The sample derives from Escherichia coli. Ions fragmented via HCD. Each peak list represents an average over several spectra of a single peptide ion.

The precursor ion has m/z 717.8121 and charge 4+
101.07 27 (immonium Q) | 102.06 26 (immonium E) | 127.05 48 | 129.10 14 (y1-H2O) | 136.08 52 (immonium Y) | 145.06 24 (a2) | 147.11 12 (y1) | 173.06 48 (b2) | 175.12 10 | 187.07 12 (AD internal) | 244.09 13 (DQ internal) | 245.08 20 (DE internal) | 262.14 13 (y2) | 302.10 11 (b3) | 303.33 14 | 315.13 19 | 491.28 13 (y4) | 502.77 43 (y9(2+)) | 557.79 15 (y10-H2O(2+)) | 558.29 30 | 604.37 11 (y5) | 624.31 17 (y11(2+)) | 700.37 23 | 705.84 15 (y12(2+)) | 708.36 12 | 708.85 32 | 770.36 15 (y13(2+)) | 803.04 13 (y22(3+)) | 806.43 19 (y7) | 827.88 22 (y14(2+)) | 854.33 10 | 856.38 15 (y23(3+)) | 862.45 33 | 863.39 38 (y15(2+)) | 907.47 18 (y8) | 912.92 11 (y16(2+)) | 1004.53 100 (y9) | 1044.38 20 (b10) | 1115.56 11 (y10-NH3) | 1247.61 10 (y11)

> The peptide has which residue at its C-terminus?
K, lysine.

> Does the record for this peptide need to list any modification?
Yes, it has carbamidomethylation on C4.

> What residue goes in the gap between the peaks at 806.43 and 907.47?
Here the gap is 101.04, a match for threonine (T) with its residue mass of 101.05.

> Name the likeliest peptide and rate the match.
GDEC(+57.02)GYHGPAVADEYDQPTSDITKDK - very high, 99%